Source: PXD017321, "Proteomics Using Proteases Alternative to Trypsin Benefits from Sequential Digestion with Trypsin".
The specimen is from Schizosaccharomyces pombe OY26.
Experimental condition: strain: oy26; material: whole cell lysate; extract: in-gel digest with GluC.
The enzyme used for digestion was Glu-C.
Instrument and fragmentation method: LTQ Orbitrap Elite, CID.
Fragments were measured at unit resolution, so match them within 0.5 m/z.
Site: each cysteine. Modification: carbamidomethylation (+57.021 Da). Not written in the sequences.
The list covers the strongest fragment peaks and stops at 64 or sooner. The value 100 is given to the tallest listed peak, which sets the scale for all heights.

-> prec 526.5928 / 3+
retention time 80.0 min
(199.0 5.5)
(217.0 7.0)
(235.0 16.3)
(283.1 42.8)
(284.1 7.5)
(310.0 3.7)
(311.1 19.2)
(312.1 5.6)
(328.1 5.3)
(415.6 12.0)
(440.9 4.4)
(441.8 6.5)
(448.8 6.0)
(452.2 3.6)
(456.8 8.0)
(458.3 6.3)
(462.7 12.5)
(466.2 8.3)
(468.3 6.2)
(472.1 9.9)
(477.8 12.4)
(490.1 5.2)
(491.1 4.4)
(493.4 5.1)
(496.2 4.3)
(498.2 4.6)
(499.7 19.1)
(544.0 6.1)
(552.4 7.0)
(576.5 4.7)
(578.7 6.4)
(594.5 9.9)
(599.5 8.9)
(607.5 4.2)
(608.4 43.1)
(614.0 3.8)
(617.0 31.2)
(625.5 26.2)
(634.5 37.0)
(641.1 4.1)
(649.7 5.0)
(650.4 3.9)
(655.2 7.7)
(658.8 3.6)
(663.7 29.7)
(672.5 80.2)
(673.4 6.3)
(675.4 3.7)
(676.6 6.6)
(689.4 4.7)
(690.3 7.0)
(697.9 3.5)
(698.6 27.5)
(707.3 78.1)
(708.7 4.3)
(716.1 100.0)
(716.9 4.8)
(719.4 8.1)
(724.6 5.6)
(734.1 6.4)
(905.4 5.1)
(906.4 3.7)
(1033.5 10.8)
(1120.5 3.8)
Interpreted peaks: y2 at 235.0, a2 at 283.1, b2 at 311.1, b6²⁺ at 415.6, b3 at 458.3, y11³⁺ or b11³⁺ at 477.8, b9-H2O²⁺ at 599.5, b9²⁺ at 608.4, y10-H2O²⁺ at 625.5, y10²⁺ at 634.5, b10-H2O²⁺ or b10-NH3²⁺ at 663.7, b10²⁺ at 672.5, y11²⁺ or b11²⁺ at 716.1, y9 at 1120.5
Proposed sequence: FYFKKDSLWQSE
Probability: 99%
Next best: none
Modified residues: none
Chemical formula: C76H104N16O21
Monoisotopic mass: 1576.7562 Da
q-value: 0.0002
Protein: Fatty acid synthase subunit beta (fas1, Q9UUG0)
Position in protein: 1029-1040
Taxon: Schizosaccharomyces pombe
Measured neutral mass: 1576.757 Da
Order not fixed by the main ion series: F1-Y2, K4-D6, S7-W9, S11-E12